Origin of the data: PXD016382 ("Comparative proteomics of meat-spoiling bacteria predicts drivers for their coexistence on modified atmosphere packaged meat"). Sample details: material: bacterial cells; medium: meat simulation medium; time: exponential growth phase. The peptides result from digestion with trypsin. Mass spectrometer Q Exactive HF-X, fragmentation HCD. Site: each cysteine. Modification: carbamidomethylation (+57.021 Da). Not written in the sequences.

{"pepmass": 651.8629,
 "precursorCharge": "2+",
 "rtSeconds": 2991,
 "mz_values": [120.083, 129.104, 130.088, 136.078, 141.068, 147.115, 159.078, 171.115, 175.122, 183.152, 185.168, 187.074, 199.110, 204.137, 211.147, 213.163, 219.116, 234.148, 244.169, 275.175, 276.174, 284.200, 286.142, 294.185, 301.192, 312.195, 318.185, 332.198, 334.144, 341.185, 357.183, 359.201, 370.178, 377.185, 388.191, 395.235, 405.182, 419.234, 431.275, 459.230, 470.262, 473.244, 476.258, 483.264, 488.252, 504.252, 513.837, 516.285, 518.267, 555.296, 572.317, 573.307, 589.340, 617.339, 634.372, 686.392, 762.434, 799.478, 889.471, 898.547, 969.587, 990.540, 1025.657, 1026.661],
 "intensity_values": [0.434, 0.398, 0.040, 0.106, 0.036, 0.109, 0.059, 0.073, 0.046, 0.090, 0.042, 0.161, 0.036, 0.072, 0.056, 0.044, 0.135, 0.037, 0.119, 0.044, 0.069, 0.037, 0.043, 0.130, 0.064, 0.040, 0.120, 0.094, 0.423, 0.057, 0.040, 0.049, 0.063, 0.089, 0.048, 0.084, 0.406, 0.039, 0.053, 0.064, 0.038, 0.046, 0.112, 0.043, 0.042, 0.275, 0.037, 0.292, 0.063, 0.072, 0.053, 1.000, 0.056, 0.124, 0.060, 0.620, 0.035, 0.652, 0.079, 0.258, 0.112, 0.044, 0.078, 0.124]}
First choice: GEFAVIIGPSGAGK
Conf.: 75%
Other possibilities: GEFAVILGPSGAGK, 25%
These differ only by I and L, which have the same mass.
Observed mass: 1301.711 Da
Matched peaks, taking the likeliest candidate:
y1 147.115
y2 204.137
y3 275.175
y4 332.198
y5 419.234
y6 516.285
y7 573.307
y8 686.392
y9 799.478
y10 898.547
y11 969.587
b2 187.074
b3 334.144
b4 405.182
b5 504.252
b6 617.339
y1-H2O 129.104
y1-NH3 130.088
y7-H2O 555.296
a2 159.078
a4 377.185
a5 476.258
a6 589.340
int(AV) 171.115
int(VI-CO) 185.168
int(VI) 213.163
int(FA) 219.116
int(AVI) 284.200
int(FAV) 318.185
int(PSGAG) 370.178
F immonium 120.083